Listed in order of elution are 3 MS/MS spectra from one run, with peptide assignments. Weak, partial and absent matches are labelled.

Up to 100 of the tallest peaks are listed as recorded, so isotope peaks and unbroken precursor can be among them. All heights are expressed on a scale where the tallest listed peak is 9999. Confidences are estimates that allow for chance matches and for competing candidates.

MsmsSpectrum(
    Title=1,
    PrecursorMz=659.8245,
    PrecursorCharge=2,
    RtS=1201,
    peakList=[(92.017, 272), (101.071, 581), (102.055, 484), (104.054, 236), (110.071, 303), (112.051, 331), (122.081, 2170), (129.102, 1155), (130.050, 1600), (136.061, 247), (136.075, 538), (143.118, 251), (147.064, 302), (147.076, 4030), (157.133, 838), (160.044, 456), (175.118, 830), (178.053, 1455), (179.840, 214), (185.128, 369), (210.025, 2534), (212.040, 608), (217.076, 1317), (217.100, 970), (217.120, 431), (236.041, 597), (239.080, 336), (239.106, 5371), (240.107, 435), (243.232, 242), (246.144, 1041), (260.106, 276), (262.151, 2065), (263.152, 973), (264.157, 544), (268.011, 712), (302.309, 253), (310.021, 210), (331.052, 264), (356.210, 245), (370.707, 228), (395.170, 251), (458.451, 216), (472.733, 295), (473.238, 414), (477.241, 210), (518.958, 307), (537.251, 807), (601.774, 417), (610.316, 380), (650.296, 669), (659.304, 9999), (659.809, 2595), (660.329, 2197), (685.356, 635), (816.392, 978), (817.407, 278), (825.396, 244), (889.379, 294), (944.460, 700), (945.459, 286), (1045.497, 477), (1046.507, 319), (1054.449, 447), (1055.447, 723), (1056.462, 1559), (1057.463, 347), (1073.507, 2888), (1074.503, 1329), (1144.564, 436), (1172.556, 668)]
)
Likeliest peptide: ALSRQEMQEVQ
Estimated confidence: 99%
Cleavages seen: 6 of 10; Specificity: one end was not made by the enzyme
Fragment assignments:
101.071 imm. Q
102.055 imm. E
104.054 imm. M
130.050 y1-17
147.076 y1
157.133 a2
185.128 b2
246.144 y2
472.733 b8^2
537.251 b9^2
685.356 b6
816.392 b7
944.460 b8
945.459 b8 isotope
1056.462 b9-17
1057.463 b9-17 isotope
1073.507 b9
1074.503 b9 isotope
1172.556 b10

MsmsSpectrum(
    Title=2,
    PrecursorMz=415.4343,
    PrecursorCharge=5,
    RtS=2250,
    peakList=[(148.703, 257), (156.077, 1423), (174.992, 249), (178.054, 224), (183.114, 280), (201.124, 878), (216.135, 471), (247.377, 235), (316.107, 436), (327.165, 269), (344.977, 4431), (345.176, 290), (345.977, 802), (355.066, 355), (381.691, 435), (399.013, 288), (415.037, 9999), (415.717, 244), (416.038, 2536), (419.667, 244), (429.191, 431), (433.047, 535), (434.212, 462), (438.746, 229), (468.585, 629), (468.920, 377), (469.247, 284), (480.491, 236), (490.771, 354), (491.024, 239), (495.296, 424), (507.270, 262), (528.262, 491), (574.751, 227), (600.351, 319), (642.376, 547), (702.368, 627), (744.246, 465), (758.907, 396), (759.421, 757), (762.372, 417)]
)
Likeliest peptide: ISKEVLAGRPLFPHVLC(cam)H
Estimated confidence: 90%
Cleavages seen: 8 of 17; Specificity: one end was not made by the enzyme
Fragment assignments:
156.077 y1
183.114 b2-18
201.124 b2
316.107 y2
327.165 SKE-18 internal
345.176 SKE internal
381.691 y6^2
429.191 y3
468.585 y12^3
468.920 y12^3 isotope
528.262 y4
702.368 y12^2
758.907 y13^2
762.372 y6

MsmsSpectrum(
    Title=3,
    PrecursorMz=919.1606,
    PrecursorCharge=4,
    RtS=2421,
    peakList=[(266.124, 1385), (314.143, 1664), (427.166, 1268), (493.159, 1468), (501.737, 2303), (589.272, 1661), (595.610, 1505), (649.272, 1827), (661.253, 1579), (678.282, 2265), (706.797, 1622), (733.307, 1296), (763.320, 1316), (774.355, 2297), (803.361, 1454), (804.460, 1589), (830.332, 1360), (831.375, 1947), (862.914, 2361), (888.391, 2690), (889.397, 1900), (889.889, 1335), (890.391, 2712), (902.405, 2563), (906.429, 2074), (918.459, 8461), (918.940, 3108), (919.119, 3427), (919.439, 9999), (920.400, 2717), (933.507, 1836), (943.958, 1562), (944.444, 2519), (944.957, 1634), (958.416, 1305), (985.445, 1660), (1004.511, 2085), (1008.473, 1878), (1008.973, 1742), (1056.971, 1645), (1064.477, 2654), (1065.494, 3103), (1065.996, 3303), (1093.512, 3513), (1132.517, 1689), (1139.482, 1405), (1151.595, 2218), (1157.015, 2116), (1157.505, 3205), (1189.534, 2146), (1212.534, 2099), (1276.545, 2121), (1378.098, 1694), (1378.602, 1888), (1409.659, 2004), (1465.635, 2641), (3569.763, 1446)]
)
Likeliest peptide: QHPPADSSVTM(ox)EDMNEYSNIEEFAEGSKINASK as its M+2 isotope
Estimated confidence: 35%
Runners-up: QHPPADSSVTMEDM(ox)NEYSNIEEFAEGSKINASK as its M+2 isotope (25%); another sequence or form (40%)
Too few site-determining ions to place the modification firmly.
Fragment assignments for the leading candidate:
266.124 b2
493.159 TM(ox)ED internal
501.737 b10-18^2
804.460 y8
902.405 b9-17
933.507 y9
943.958 y17^2
1008.473 y18^2
1008.973 y18^2 isotope
1056.971 y19-17^2
1065.494 y19^2
1065.996 y19^2 isotope
1151.595 y11
1409.659 y13

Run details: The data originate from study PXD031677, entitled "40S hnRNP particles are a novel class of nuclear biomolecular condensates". Derived from Homo sapiens. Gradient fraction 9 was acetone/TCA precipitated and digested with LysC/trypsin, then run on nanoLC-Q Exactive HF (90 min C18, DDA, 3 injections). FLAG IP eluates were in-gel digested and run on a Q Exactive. Proteolysis was carried out with trypsin.